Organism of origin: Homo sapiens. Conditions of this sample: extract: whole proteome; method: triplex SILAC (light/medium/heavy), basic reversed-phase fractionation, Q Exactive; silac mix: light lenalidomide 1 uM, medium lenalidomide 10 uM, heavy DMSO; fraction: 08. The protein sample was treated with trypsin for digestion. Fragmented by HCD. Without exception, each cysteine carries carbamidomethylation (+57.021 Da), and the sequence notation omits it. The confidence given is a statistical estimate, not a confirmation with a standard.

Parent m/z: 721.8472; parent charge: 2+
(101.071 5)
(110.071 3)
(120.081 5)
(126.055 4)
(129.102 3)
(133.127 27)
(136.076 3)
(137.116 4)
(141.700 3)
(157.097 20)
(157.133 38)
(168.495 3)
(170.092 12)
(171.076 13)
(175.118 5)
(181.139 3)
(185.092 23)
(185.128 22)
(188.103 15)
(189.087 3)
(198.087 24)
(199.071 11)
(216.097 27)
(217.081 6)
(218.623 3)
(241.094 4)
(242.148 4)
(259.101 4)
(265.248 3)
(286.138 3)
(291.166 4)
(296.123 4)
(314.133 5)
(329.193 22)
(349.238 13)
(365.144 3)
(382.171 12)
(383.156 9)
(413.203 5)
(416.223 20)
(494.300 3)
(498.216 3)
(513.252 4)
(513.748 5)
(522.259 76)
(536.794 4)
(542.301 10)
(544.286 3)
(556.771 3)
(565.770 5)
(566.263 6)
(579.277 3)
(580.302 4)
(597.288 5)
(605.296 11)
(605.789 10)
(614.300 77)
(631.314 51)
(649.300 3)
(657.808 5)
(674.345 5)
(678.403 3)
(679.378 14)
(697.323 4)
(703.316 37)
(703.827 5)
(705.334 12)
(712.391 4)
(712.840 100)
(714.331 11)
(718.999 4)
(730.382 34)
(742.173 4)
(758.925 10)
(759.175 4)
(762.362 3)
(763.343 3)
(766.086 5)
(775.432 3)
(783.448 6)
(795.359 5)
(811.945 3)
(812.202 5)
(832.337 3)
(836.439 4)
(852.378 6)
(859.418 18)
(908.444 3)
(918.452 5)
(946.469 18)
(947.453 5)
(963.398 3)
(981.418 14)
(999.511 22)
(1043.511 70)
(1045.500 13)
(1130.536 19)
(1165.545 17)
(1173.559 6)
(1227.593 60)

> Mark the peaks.
175.118 y1+; 329.193 y3+; 416.223 y4+; 544.286 y5+; 631.314 y6+; 730.382 y7+; 859.418 y8+; 946.469 y9+; 1043.511 y10+; 522.259 y10++; 1130.536 y11+; 565.770 y11++; 1227.593 y12+; 614.300 y12++; 657.808 y13++; 216.097 b2+; 513.252 y10-H2O++; 513.748 y10-NH3++; 556.771 y11-H2O++; 605.296 y12-H2O++; 605.789 y12-NH3++; 649.300 y13-NH3++; 198.087 b2-H2O+; 199.071 b2-NH3+; 296.123 b3-NH3+; 382.171 b4-H2O+; 383.156 b4-NH3+; 566.263 b6-H2O+; 795.359 b8-NH3+; 101.071 a1+; 188.103 a2+; 712.840 parent-H2O++; 157.097 int(SP-CO); 185.092 int(SP); 189.087 int(SE-CO); 217.081 int(SE); 314.133 int(PSE); 413.203 int(PSEV); 498.216 int(PSPSE); 597.288 int(PSPSEV)

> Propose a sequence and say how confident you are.
QSPSPSEVSQSPGR
Reliability: confident
Other possibilities: n/a